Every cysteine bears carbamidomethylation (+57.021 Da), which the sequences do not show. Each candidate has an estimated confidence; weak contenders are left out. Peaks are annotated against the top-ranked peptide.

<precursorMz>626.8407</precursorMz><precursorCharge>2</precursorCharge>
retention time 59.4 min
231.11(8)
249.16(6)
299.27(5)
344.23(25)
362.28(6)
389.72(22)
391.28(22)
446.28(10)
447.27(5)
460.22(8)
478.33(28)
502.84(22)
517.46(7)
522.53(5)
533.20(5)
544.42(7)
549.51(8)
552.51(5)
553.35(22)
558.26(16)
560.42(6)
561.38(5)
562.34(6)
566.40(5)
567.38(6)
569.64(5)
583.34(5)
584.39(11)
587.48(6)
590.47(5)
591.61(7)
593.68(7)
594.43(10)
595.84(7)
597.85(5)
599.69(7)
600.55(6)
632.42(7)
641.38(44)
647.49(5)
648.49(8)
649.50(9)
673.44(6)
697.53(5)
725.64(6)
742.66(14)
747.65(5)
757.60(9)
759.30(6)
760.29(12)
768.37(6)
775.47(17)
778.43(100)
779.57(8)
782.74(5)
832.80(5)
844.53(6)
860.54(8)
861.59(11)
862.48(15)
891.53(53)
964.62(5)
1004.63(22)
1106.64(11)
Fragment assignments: 231.11 = b2-H2O, 249.16 = b2, 344.23 = b3-H2O, 362.28 = b3, 389.72 = y6^2+, 391.28 = y3, 446.28 = y7^2+, 460.22 = y4-H2O, 478.33 = y4, 502.84 = y8^2+, 553.35 = y9^2+, 584.39 = a5, 594.43 = b5-H2O, 641.38 = y5, 775.47 = b6, 778.43 = y6, 779.57 = y6 iso1, 844.53 = b7-H2O, 862.48 = b7, 891.53 = y7, 1004.63 = y8, 1106.64 = b9
Peptide call: FTILHYSPFK
Assignment confidence: 99%
Modifications: none | Formula: C63H89N13O14 | Theoretical neutral mass: 1251.6652 Da | Mass error: +1.3 ppm | Share of listed intensity explained: 63% | Cleavages seen: 8 of 9 | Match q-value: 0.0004

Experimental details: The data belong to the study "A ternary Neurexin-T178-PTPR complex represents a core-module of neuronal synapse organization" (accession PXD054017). The study covers Mus musculus and Rattus norvegicus. Sample details: material: brain membrane fraction; treatment: affinity purification with anti-TAFA1; method: Orbitrap Elite, CID top10. Digestion: trypsin. Precursors were fragmented using CID. Low-resolution MS/MS; allow 0.5 m/z on fragment masses.